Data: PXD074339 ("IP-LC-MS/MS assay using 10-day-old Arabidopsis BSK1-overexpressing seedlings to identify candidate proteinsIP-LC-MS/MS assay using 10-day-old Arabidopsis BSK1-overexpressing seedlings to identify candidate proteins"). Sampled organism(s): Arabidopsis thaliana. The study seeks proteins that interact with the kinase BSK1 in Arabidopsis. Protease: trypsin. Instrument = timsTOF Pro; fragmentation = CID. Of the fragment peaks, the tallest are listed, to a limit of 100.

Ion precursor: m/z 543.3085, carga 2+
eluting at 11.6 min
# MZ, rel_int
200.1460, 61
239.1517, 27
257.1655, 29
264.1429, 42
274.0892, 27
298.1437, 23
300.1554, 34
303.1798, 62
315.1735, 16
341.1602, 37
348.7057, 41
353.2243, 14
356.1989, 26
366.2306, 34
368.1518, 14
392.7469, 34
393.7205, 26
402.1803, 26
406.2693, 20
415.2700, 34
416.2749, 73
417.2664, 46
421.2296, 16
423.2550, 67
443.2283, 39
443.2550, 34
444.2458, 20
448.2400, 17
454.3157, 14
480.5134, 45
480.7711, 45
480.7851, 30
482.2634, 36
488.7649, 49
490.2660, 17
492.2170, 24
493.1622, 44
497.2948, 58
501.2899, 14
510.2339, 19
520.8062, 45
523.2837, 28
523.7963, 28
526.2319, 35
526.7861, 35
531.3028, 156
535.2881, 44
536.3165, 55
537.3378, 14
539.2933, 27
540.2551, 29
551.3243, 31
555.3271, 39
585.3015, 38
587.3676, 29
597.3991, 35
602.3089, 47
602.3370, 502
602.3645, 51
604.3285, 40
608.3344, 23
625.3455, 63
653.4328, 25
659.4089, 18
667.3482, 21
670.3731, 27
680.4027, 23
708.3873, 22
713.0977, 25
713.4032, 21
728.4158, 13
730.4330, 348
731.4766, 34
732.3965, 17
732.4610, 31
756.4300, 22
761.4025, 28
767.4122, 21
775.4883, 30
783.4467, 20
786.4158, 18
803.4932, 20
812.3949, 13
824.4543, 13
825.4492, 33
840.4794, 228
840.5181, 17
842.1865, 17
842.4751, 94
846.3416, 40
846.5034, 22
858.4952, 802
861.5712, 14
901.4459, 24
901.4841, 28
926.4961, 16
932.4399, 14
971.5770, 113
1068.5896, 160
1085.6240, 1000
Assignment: [+57.0215]-GIQKADIQR [leaning, 75%]
Ion assignments:
* 1085.6240 = prec
* 858.4952 = y7
* 602.3370 = y5
* 730.4330 = y6
* 840.4794 = y7-H2O
* 531.3028 = y4
* 971.5770 = y8
* 416.2749 = y3
* 303.1798 = y2
* 200.1460 = a2
* 443.2283 = internal QKAD
* 555.3271 = b5
* 585.3015 = y5-NH3
* 670.3731 = b6
* 356.1989 = b3
* 713.4032 = y6-NH3
* 783.4467 = b7
* 315.1735 = internal KAD
* 421.2296 = y7-NH3^2+